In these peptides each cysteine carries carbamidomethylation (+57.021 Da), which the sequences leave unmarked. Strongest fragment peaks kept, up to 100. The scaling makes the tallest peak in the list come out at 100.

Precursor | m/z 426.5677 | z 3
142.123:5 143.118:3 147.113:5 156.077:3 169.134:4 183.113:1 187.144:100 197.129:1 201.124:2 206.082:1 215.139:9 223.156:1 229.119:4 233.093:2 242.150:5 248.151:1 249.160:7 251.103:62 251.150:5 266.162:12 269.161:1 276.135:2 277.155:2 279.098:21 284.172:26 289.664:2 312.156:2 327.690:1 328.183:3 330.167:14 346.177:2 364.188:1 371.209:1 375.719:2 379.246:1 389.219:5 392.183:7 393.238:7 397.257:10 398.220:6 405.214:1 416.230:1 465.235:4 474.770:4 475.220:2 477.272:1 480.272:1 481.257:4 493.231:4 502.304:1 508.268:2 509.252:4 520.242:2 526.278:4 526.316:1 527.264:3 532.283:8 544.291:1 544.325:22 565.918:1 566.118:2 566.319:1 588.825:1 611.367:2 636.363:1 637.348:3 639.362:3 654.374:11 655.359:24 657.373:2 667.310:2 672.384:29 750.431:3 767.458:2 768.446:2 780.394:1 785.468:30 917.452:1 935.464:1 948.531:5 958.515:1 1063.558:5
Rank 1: TIDYIQFLHK 99%
Modified residues: none
Calculated mass: 1276.6816 Da
Precursor error: -0.2 ppm
Matched intensity: 84%
Backbone bonds with an ion: 9 of 9
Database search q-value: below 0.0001
Neutral mass: 1276.681 Da
Order taken from the database: none
Peak identities:
- 147.113: y1
- 187.144: a2
- 197.129: b2-H2O
- 201.124: int ID-CO
- 215.139: b2
- 223.156: int LH-CO
- 229.119: int ID
- 242.150: int IQ
- 249.160: int YI-CO
- 251.103: int DY-CO
- 251.150: int LH
- 266.162: y2-H2O
- 276.135: int QF
- 277.155: int YI
- 279.098: int DY
- 284.172: y2
- 312.156: b3-H2O
- 328.183: y5-NH3 2+
- 330.167: b3
- 379.246: y3-H2O
- 389.219: int IQF
- 392.183: int IDY
- 393.238: y6 2+
- 397.257: y3
- 398.220: int FLH
- 405.214: int YIQ
- 465.235: a4
- 474.770: y7 2+
- 475.220: b4-H2O
- 493.231: b4
- 502.304: int IQFL
- 520.242: int DYIQ
- 526.278: int QFLH
- 526.316: y4-H2O
- 532.283: y8 2+
- 544.325: y4
- 588.825: y9 2+
- 655.359: y5-NH3
- 672.384: y5
- 768.446: y6-NH3
- 785.468: y6
- 948.531: y7
- 1063.558: y8

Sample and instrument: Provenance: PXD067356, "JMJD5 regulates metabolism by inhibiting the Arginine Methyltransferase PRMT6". The study's record names Homo sapiens and Mus musculus. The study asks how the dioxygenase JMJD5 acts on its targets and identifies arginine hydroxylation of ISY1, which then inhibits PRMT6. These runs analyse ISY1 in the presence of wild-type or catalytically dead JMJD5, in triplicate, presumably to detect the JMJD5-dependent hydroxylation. Cleavage enzyme: trypsin. Spectra were recorded on Orbitrap Fusion Lumos using HCD fragmentation.